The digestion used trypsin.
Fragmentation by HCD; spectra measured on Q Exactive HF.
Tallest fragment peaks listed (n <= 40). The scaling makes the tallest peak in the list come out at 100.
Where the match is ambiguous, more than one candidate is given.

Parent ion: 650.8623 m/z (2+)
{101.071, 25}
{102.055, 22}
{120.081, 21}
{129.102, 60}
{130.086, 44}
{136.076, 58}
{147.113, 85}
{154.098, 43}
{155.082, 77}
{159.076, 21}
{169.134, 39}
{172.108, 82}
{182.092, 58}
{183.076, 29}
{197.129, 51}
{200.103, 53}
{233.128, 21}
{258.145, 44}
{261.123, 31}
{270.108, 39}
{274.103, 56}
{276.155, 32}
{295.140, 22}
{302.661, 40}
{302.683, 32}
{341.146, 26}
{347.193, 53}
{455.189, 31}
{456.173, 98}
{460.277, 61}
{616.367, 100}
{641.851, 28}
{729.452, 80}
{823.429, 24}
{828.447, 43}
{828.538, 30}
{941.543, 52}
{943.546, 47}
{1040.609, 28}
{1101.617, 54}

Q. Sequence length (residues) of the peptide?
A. The peptide is 13 residues long.

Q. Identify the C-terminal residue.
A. That is lysine (K).

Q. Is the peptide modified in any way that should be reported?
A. None.

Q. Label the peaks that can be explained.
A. y1 at 147.11; y2 at 276.16; y3 at 347.19; y4 at 460.28; y6 at 616.37; y7 at 729.45; y9 at 943.55; y11 at 1101.62; b2 at 200.10; y1-H2O at 129.10; y1-NH3 at 130.09; y2-H2O at 258.15; b2-H2O at 182.09; b2-NH3 at 183.08; b3-NH3 at 270.11; b4-NH3 at 341.15; b5-H2O at 455.19; b5-NH3 at 456.17; b9-H2O at 823.43; a1 at 101.07; a2 at 172.11; prec-H2O++ at 641.85; int. AS at 159.08; int. SAD at 274.10; immonium E at 102.06

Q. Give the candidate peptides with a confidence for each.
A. QASADVLGVLAEK (prob. 99%)